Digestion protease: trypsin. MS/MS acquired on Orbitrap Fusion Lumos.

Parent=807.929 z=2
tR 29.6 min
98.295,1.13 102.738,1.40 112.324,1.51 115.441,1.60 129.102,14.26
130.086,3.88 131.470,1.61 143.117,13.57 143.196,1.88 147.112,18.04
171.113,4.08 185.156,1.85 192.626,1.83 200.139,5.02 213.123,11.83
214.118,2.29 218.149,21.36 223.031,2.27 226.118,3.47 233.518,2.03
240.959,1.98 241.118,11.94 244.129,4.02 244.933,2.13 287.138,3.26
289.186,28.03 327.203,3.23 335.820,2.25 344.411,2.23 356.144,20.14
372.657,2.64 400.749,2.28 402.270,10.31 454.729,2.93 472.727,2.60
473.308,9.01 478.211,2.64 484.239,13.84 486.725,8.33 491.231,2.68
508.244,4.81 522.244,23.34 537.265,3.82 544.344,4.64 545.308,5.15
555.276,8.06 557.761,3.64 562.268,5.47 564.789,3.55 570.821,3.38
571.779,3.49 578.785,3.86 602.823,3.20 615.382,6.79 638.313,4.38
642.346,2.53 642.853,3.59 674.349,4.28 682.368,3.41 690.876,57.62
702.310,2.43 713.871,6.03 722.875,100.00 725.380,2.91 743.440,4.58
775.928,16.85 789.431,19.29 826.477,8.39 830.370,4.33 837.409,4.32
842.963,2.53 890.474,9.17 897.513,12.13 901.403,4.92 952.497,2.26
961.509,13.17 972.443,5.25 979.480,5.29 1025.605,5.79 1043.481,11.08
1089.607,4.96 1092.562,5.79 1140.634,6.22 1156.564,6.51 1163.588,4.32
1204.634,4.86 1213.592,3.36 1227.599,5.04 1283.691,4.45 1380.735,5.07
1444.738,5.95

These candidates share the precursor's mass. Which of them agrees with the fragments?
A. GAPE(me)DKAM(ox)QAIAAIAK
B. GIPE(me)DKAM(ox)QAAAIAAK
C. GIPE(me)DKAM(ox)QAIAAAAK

Chosen: B (GIPE(me)DKAM(ox)QAAAIAAK). b and y ions with a match: 8 for A, 21 for B and 17 for C.

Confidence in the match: 0.90
Ions assigned: {"722.88": "y14^2", "690.88": "y14-CH4SO^2", "289.19": "y3", "218.15": "y2", "356.14": "int(PE(me)D)", "147.11": "y1", "775.93": "prec-CH4SO^2", "129.10": "y1-H2O", "484.24": "int(PE(me)DK)", "143.12": "a2", "961.51": "y10", "897.51": "y10-CH4SO", "241.12": "int(PE(me))", "213.12": "int(PE(me)-CO)", "402.27": "y4", "890.47": "y9", "473.31": "y5", "826.48": "y9-CH4SO", "555.28": "int(PE(me)DKA)", "615.38": "y7", "1140.63": "y12-CH4SO", "713.87": "y14-H2O^2", "1444.74": "y14", "1025.61": "y11-CH4SO", "545.31": "y11^2", "200.14": "y2-H2O", "1089.61": "y11", "1204.63": "y12", "508.24": "b5-H2O", "544.34": "y6", "743.44": "y8", "1283.69": "y13-CH4SO", "674.35": "y13^2", "171.11": "b2", "244.13": "int(DK)", "130.09": "y1-NH3", "642.85": "y13-CH4SO^2 iso1", "571.78": "b11^2", "570.82": "y12-CH4SO^2", "1213.59": "b12", "327.20": "int(AAAI)", "602.82": "y12^2", "725.38": "b7", "642.35": "y13-CH4SO^2", "702.31": "int(PE(me)DKAM(ox))", "214.12": "int(AAA)"}